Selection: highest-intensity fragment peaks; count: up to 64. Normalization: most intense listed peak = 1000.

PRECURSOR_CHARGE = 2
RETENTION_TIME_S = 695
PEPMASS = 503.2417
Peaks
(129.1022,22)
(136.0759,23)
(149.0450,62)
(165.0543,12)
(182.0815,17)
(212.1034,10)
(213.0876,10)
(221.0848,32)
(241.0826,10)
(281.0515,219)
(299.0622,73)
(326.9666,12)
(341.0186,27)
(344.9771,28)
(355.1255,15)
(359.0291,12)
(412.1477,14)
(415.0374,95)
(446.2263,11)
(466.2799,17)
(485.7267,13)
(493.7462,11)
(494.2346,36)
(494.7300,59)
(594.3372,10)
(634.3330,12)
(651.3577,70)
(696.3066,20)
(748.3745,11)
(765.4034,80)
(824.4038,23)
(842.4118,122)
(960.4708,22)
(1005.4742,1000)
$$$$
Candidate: [Gln->pyro-Glu]-QENGQRKY
P(correct): 0.99
Other candidates: n/a
Mods: cyclisation to pyroglutamate on the N-terminus
Matched intensity: 65%
Bonds covered: 6 of 7
Marked peaks: 182.0815 y1 | 466.2799 y3 | 594.3372 y4 | 651.3577 y5 | 765.4034 y6 | 241.0826 b2 | 355.1255 b3 | 412.1477 b4 | 696.3066 b6 | 824.4038 b7 | 634.3330 y5-NH3 | 748.3745 y6-NH3 | 213.0876 a2 | 494.2346 precursor-H2O++ | 494.7300 precursor-NH3++ | 1005.4742 precursor | 136.0759 immonium Y

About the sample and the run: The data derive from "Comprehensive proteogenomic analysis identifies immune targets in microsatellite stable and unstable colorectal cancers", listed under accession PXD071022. The sample derives from Homo sapiens. Experimental condition: material: primary tumor tissue (colon); clinical group: colorectal adenocarcinoma; extract: HLA class I peptides (W6/32 immunoprecipitation). Digestion enzyme: none used. Acquisition instrument: Orbitrap Ascend.